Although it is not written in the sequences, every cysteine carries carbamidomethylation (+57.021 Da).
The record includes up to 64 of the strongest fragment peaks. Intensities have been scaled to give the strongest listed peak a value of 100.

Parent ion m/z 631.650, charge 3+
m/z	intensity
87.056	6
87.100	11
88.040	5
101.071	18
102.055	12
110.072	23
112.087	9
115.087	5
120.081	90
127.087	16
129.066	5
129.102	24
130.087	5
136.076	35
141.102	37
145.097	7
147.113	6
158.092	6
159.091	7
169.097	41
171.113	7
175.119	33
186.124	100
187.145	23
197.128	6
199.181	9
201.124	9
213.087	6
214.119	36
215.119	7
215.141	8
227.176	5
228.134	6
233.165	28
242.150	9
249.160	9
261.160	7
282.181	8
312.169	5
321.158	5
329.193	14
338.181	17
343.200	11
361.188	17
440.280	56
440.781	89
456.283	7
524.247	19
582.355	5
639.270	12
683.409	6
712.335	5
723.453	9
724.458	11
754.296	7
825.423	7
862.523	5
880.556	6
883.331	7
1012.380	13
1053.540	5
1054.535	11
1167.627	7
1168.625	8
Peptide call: TLQLLNVVEEDDGEYR (near certain, 99%)
Modified residues: none
Formula: C81H129N21O31
Calculated monoisotopic mass: 1891.9163 Da
Bonds covered: 11 of 15
Protein's organism: Felis catus
Neutral mass: 1891.928 Da
Order not shown by the fragments: T1-L2, L5-N6, G13-E14
Annotated peaks:
m/z 175.119: y1
m/z 338.181: y2
m/z 524.247: y4
m/z 639.270: y5
m/z 754.296: y6
m/z 883.331: y7
m/z 1012.380: y8
m/z 215.141: b2
m/z 343.200: b3
m/z 456.283: b4
m/z 683.409: b6
m/z 158.092: y1-NH3
m/z 321.158: y2-NH3
m/z 197.128: b2-H2O
m/z 187.145: a2
m/z 87.056: immonium N
m/z 88.040: immonium D
m/z 101.071: immonium Q
m/z 102.055: immonium E
m/z 112.087: immonium R-NH3
m/z 136.076: immonium Y

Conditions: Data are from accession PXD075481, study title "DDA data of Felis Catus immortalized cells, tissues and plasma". Source organism: Felis catus. The sample: material: brain tissue; health: healthy. The digesting enzyme was trypsin. The peptide ions were fragmented by HCD; the mass spectrometer was Q Exactive HF.